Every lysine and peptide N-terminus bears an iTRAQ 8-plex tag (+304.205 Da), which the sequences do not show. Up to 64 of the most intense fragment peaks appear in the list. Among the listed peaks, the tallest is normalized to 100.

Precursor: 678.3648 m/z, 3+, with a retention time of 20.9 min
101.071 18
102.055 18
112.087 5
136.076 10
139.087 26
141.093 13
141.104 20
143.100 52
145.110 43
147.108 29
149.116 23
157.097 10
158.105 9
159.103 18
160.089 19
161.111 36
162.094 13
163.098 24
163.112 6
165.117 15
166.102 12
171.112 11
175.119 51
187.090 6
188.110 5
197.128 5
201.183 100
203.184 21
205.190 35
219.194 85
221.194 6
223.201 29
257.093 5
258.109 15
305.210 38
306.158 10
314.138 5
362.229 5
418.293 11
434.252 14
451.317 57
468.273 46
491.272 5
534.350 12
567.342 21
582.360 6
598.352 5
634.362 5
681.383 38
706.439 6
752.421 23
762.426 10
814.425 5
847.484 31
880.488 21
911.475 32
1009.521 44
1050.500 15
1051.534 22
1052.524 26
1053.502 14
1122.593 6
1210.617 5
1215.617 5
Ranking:
* YVNAQEIPTDM(+15.99)K - 99%
Modified residues: oxidation on M11; Chemical formula: C75[13C]14H145N21[15N]2O28S; Precursor mass error: -1.7 ppm; Matched intensity: 30%; Bond coverage: 9 of 11; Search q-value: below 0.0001; Order not fixed by the main ion series: Q5-E6, T9-D10
Explained peaks: immonium Q (101.071); immonium E (102.055); immonium Y (136.076); cleaved tag (305.210); y1 (451.317); b1 (468.273); y2-CH4SO (534.350); b2 (567.342); y2 (598.352); b3 (681.383); b4 (752.421); y4 (814.425); y5-CH4SO (847.484); y5 (911.475); b6 (1009.521)

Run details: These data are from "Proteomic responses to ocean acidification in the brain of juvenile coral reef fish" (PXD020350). Origin (species): Acanthochromis polyacanthus. Experimental condition: material: whole brain; time: juvenile, 5 weeks old; extract: protein, tryptic peptides, SCX fractionated; mixed channels: control and elevated CO2 (short-term, long-term, inter-generational) for sensitive and tolerant parental phenotypes. Cleavage enzyme: trypsin. Instrument used: Q Exactive HF.